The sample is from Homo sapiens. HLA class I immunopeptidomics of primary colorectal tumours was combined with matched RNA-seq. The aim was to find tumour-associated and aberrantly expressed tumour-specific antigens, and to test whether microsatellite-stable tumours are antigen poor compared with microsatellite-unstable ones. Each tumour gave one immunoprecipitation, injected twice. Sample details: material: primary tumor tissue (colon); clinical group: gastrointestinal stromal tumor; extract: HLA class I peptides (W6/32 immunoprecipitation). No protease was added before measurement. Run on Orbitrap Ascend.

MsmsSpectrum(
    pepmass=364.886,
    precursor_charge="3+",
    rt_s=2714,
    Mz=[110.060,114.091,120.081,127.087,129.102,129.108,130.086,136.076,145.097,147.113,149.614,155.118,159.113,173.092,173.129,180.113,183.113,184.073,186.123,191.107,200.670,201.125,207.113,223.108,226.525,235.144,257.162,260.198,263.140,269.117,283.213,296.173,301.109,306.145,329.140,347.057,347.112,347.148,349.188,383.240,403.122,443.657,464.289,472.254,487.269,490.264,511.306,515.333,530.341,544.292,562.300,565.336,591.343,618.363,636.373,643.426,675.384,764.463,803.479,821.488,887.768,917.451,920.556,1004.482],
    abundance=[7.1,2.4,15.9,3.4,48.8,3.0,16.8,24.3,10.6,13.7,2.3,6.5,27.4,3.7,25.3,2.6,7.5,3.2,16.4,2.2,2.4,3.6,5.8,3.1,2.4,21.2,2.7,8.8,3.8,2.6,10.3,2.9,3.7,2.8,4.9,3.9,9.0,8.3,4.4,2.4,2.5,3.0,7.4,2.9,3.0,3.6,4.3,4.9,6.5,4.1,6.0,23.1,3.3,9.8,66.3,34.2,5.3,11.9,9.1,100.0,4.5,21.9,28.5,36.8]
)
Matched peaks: 147.113 is y1, 260.198 is y2, 464.289 is y4, 565.336 is y5, 636.373 is y6, 764.463 is y7, 821.488 is y8, 920.556 is y9, 511.306 is y10++, 173.092 is b2, 129.102 is y1-H2O, 130.086 is y1-NH3, 618.363 is y6-H2O, 803.479 is y8-H2O, 145.097 is a2, 173.129 is int(TV-CO), 183.113 is int(TV-H2O), 186.123 is int(GK), 201.125 is int(TV), 257.162 is int(GKA), 306.145 is int(TGF), 120.081 is F immonium
Top candidate: ATVGKATGFLK, very high, 99%
Modifications: none
Molecular formula: C50H85N13O14
Calculated monoisotopic mass: 1091.6339 Da
Share of listed intensity explained: 58%
Cleavages seen: 9 of 10
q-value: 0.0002
Protein's organism: Homo sapiens
Precursor neutral mass: 1091.636 Da
Order taken from the database: G8-F9